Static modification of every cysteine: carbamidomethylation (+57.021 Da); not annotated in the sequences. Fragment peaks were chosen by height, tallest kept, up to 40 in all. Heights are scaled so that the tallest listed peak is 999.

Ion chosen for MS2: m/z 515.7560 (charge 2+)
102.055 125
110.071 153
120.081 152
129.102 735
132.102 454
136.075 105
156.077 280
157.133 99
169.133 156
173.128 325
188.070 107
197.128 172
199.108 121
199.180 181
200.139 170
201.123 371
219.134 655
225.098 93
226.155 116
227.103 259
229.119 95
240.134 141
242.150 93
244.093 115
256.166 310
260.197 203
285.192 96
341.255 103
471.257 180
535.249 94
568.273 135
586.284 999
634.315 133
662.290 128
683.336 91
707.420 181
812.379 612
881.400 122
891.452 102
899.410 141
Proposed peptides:
#1 KGVDADPESI (almost certain)
PTMs: none
Matched intensity: 49%
Source protein: COX5B-domain-containing protein (cox-5b, P90849)
Protein's organism: Caenorhabditis elegans
Measured neutral mass: 1029.497 Da
Order not shown by the fragments: K1-V3, D4-A5
Assigned peaks: immonium E at 102.055, y1 at 132.102, internal PE-28 at 199.108, y2-18 at 201.123, y2 at 219.134, internal PE at 227.103, b3 at 285.192, b5 at 471.257, b6-18 at 568.273, b6 at 586.284, b7 at 683.336, b8 at 812.379, b9-18 at 881.400, b9 at 899.410

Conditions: The sample originates from Caenorhabditis elegans. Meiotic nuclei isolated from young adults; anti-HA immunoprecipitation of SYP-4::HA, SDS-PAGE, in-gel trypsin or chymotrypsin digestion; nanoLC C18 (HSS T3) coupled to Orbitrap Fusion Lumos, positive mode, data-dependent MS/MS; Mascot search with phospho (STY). Sample details: strain: syp-4::ha(ie29); gfp::cosa-1(meIs8); genotype: HA-tagged SYP-4, GFP-tagged COSA-1; material: meiotic nuclei from germline; time: young adult (48 hours after L1); medium: peptone-enriched nematode growth medium with E. coli OP50; treatment: bait: anti-HA antibody (SYP-4::HA); extract: anti-HA immunoprecipitation, in-gel digestion. Digestion was done with chymotrypsin.